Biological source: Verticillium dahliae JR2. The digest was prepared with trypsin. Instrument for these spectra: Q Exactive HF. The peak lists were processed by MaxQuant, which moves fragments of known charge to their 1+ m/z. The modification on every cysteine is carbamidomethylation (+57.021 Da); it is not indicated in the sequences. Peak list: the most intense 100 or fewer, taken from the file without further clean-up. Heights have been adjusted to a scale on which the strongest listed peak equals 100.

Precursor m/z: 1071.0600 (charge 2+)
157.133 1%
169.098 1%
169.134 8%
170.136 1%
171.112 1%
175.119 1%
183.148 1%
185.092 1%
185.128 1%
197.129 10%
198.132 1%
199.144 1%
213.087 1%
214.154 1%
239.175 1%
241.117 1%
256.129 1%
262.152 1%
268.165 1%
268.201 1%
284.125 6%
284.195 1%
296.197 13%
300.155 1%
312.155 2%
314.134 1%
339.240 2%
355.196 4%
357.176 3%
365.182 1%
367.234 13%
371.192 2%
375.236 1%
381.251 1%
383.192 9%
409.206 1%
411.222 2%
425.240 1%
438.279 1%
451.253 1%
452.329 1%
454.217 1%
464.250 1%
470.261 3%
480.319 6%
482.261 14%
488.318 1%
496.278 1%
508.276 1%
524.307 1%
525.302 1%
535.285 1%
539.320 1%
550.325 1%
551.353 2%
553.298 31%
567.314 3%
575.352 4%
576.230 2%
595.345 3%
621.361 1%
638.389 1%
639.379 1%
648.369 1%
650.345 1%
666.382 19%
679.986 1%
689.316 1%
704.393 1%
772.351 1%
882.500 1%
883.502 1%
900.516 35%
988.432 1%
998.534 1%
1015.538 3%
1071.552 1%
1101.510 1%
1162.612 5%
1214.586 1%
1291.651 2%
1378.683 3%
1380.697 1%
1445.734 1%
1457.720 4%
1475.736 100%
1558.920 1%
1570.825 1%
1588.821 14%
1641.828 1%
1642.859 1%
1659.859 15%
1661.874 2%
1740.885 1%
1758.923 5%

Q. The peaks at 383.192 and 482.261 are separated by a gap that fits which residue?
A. For a gap of 99.069, the match is valine (V), with residue mass 99.068.

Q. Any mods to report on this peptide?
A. None to report.

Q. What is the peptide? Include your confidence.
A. ADPVVALPSEFDPVESLLSR (confidence 99%)

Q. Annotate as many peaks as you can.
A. 175.12 -> y1 +R, 262.15 -> y2 +S, 375.24 -> y3 +L, 488.32 -> y4 +L, 575.35 -> y5 +S, 704.39 -> y6 +E, 900.52 -> y8 +PV, 1015.54 -> y9 +D, 1162.61 -> y10 +F, 1291.65 -> y11 +E, 1378.68 -> y12 +S, 1475.74 -> y13 +P, 1588.82 -> y14 +L, 1659.86 -> y15 +A, 1758.92 -> y16 +V, 284.13 -> b3 +ADP, 383.19 -> b4 +V, 482.26 -> b5 +V, 553.30 -> b6 +A, 666.38 -> b7 +L, 882.50 -> y8-H2O, 1457.72 -> y13-H2O, 365.18 -> b4-H2O, 464.25 -> b5-H2O, 535.29 -> b6-H2O, 648.37 -> b7-H2O, 256.13 -> a3, 355.20 -> a4, 525.30 -> a6, 638.39 -> a7, 157.13 -> int. AL-CO, 169.13 -> int. PV-CO, 171.11 -> int. VA, 185.09 -> int. PS, 185.13 -> int. AL, 197.13 -> int. PV, 199.14 -> int. VV, 213.09 -> int. DP, 284.20 -> int. VAL, 296.20 -> int. PVV, 312.16 -> int. DPV, 314.13 -> int. PSE, 367.23 -> int. PVVA, 381.25 -> int. VALP, 411.22 -> int. DPVV, 480.32 -> int. PVVAL, 576.23 -> int. PSEFD, 170.14 -> int. PV-CO 13C, 198.13 -> int. PV 13C

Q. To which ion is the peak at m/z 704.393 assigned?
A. Ion y6 is the peak at m/z 704.393: the last 6 residues (ESLLSR), charge 1+.

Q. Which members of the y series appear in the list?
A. y1, y2, y3, y4, y5, y6, y8, y9, y10, y11, y12, y13, y14, y15 and y16.

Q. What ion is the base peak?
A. Ion y13 is the peak at m/z 1475.736: the last 13 residues (PSEFDPVESLLSR), charge 1+.

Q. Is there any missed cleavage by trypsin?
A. The peptide contains none.